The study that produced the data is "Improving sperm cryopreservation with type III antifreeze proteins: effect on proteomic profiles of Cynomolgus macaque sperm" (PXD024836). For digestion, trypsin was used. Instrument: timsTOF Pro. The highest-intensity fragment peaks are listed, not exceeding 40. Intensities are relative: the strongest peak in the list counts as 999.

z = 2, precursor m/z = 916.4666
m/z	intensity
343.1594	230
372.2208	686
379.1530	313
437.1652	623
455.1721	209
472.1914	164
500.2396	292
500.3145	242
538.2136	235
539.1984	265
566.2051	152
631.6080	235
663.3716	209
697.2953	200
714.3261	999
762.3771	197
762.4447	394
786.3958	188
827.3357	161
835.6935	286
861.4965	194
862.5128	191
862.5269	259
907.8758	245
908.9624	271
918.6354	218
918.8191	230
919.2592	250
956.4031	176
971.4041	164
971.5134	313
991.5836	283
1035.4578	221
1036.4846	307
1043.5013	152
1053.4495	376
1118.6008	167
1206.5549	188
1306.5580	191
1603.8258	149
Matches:
* DNLEELEQVVYKPQK | 90%
Formula: C81H130N20O28
Error: -9.7 ppm
Share of listed intensity explained: 39%
Bond coverage: 8 of 14
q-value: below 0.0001
Order not fixed by the main ion series: D1-L3, E5-L6, E7-Q8, P13-K15
Identified fragments: 343.1594 b3 | 372.2208 y3 | 455.1721 b4-NH3 | 472.1914 b4 | 500.3145 y4 | 663.3716 y5 | 697.2953 b6-NH3 | 714.3261 b6 | 762.4447 y6 | 861.4965 y7 | 971.4041 b8 | 1053.4495 b9-NH3 | 1118.6008 y9